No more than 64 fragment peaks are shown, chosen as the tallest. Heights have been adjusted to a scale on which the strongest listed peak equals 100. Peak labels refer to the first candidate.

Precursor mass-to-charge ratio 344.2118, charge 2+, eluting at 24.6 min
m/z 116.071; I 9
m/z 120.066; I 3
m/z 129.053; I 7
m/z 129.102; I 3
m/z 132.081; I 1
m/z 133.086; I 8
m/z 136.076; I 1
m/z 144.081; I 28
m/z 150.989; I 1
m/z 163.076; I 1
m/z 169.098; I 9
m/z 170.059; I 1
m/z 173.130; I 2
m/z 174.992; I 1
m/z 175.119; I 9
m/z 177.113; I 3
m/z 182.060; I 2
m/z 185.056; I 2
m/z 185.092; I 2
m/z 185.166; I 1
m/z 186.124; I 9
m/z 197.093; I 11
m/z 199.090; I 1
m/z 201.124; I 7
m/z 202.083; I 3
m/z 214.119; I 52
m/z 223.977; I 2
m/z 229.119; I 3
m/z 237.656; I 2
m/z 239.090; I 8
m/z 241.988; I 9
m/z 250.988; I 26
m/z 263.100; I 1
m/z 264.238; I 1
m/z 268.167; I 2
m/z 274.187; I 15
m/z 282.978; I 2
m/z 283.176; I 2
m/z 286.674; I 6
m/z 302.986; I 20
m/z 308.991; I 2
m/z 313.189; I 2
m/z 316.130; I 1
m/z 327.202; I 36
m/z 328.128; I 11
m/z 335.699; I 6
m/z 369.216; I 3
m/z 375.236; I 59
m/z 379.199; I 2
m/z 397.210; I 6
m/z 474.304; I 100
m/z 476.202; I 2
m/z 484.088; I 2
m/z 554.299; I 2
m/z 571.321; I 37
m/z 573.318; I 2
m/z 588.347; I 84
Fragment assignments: 175.119 = y1 +R, 274.187 = y2 +V, 375.236 = y3 +T, 474.304 = y4 +V, 237.656 = y4^2+, 588.347 = y5 +N, 214.119 = b2 +VN, 313.189 = b3 +V, 571.321 = y5-NH3, 197.093 = b2-NH3, 397.210 = b4-NH3, 186.124 = a2, 335.699 = prec-NH3^2+, 173.130 = VT-CO internal, 201.124 = VT internal
First choice: VNVTVR
Reliability: 0.95
Elemental formula: C29H54N10O9; Theoretical neutral mass: 686.4075 Da; Precursor error: +2.2 ppm; Explained intensity: 63%; Precursor neutral mass: 686.409 Da; Order not fixed by the main ion series: none

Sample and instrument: Species of origin: Homo sapiens. The proteins were cleaved with trypsin. Fragmentation = HCD.